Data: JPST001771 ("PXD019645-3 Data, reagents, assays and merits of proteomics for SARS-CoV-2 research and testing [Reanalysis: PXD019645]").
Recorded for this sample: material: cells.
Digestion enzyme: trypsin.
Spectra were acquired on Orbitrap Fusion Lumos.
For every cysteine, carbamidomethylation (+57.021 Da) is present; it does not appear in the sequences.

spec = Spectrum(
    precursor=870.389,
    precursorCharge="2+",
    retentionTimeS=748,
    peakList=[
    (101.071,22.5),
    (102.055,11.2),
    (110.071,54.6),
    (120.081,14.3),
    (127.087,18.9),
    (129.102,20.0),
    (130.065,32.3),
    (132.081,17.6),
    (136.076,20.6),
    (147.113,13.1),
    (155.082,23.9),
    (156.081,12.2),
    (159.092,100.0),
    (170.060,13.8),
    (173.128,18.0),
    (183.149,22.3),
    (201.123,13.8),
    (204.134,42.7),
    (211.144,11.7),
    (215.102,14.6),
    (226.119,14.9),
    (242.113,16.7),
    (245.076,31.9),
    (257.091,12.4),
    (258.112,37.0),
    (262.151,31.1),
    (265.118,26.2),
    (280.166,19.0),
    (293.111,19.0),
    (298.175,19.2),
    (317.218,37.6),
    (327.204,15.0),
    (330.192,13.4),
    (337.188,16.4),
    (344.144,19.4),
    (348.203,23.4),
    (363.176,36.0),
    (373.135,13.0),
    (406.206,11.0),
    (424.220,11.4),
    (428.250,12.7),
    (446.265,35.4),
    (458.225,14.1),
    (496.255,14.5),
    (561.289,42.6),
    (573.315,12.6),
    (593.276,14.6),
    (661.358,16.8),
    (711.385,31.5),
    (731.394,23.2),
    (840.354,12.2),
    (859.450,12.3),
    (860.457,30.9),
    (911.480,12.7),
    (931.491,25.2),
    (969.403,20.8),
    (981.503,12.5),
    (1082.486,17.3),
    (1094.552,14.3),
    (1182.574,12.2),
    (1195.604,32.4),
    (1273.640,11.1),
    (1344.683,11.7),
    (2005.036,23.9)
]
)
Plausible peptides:
- EYFAFIEHYYDSR, 90%
Monoisotopic mass: 1738.7627 Da; Intensity explained: 16%; Cleavages seen: 5 of 12; Measured neutral mass: 1738.763 Da; Order not fixed by the main ion series: E1-Y2, F3-F5, H8-D11, S12-R13
What each peak is: 102.055: a1, 110.071: H immonium, 120.081: F immonium, 136.076: Y immonium, 262.151: y2, 265.118: a2, 293.111: b2, 840.354: y6, 969.403: y7, 1082.486: y8